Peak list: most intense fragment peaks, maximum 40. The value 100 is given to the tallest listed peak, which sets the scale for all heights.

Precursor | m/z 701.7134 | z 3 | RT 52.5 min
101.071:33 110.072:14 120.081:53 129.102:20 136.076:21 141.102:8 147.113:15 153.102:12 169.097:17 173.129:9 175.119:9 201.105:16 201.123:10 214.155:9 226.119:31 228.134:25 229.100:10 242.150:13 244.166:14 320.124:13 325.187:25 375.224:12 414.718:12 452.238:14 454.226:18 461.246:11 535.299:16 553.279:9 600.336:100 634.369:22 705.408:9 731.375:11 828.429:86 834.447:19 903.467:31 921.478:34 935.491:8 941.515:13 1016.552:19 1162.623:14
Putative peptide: VQVAHVAESIQLPMPQVEK
Confidence: high
Other possibilities: n/a
PTMs: none | Precursor error: -0.5 ppm | Share of listed intensity explained: 81% | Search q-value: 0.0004 | Protein: 26S proteasome non-ATPase regulatory subunit 11 (Rpn6, Q7KLV9) | Organism: Drosophila melanogaster
Marked peaks: [(101.071, "imm(Q)"), (110.072, "imm(H)"), (129.102, "y1-H2O"), (147.113, "y1"), (173.129, "internal SI-CO"), (201.105, "internal PM-CO"), (201.123, "internal SI"), (214.155, "internal IQ-CO"), (226.119, "internal PQ"), (228.134, "b2"), (229.100, "internal PM"), (242.150, "internal IQ"), (325.187, "internal PQV"), (375.224, "y3"), (414.718, "y7(2+)"), (452.238, "b9-H2O(2+)"), (454.226, "internal PQVE"), (461.246, "b9(2+)"), (535.299, "b5"), (553.279, "internal PMPQV"), (600.336, "y5"), (634.369, "b6"), (705.408, "b7"), (731.375, "y6"), (828.429, "y7"), (834.447, "b8"), (903.467, "b9-H2O"), (921.478, "b9"), (941.515, "y8"), (1016.552, "b10-H2O"), (1162.623, "b11")]

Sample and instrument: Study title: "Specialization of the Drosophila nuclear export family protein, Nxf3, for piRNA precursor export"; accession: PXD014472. Sample species: Drosophila melanogaster. The sample: strain: w1118; material: ovary; genotype: wild type (control); time: 3-5 days old; treatment: Nxf3 immunoprecipitation; extract: anti-Nxf3 immunoprecipitate, on-bead trypsin digest. Digest: trypsin. Spectra were acquired by HCD fragmentation; the instrument was Q Exactive HF.